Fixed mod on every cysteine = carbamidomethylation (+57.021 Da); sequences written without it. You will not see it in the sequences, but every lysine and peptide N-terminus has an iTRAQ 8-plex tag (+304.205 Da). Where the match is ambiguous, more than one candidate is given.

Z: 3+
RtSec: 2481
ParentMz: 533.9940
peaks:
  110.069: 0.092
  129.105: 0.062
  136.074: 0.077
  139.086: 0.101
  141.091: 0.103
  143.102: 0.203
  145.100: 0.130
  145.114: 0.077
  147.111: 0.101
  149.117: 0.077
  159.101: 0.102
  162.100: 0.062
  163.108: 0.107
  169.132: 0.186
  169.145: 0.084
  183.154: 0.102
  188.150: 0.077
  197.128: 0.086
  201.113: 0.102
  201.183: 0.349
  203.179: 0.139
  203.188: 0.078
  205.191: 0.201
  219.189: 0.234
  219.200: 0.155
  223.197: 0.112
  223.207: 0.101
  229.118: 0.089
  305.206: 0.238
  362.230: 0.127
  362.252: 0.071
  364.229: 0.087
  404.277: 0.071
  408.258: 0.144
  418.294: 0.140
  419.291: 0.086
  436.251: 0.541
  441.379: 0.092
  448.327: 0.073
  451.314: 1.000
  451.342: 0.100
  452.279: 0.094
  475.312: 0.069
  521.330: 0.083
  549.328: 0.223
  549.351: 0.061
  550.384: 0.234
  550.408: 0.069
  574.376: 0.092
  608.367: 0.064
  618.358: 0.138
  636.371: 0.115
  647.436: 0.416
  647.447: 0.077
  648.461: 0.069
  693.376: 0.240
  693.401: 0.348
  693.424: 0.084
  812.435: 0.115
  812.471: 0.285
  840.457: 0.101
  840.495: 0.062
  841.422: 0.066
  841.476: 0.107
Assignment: MISGFIPVK, 0.99
PTMs: only the fixed ones
Calculated monoisotopic mass: 1598.9679 Da
Explained intensity: 35%
Backbone bonds with an ion: 8 of 8
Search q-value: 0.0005
From protein: Pregnancy zone protein-like (PZP, A0ABI7YCX2)
Neutral mass: 1598.960 Da
Marked peaks: y1 = 451.31, b1 = 436.25, y3 = 647.44, b4 = 693.40, y2 = 550.38, b2 = 549.33, a1 = 408.26, b3-18 = 618.36, b3 = 636.37, b5 = 840.46, a3 = 608.37

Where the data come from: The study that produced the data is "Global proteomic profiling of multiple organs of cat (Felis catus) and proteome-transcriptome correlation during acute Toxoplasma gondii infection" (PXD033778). Sample species: Felis catus. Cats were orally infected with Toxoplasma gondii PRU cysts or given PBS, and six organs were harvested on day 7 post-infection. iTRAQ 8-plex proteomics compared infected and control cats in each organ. Experimental condition: time: 7 days post-infection. The proteins had been digested by trypsin. Recorded on TripleTOF 5600.